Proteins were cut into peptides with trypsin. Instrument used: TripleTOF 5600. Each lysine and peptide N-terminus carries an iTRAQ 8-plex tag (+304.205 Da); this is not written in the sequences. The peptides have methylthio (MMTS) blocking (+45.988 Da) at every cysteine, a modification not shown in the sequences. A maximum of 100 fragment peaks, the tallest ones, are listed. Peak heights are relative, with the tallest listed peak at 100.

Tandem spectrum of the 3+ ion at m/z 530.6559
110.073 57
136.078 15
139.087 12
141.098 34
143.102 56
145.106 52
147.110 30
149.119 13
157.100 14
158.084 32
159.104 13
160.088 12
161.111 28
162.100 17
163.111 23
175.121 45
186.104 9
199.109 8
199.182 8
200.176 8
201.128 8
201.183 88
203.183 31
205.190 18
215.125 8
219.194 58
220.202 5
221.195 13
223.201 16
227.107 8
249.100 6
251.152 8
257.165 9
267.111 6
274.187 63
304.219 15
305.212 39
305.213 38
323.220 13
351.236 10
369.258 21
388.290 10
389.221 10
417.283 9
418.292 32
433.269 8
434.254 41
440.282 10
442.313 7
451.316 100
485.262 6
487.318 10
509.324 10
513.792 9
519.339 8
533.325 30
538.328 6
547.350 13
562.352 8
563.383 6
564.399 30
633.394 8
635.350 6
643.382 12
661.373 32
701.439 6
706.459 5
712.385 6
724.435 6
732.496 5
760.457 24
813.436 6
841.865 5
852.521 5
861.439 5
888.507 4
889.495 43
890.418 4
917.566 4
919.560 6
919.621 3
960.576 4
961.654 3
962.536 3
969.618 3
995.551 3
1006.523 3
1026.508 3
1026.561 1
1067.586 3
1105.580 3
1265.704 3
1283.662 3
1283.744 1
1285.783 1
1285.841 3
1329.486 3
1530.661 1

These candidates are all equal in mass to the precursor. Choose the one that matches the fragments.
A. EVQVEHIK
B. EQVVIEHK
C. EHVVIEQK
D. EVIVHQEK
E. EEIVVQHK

Answer: A
Matched b and y ions: 9 for A, 4 for B, 2 for C, 3 for D and 2 for E.

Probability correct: 0.99
Peak identities:
110.073  imm(H)
274.187  y2-NH3 2+
305.213  tag ion
351.236  y3 2+
434.254  b1
451.316  y1
533.325  b2
564.399  y2
633.394  a3
643.382  b3-H2O
661.373  b3
760.457  b4
889.495  b5
1026.561  b6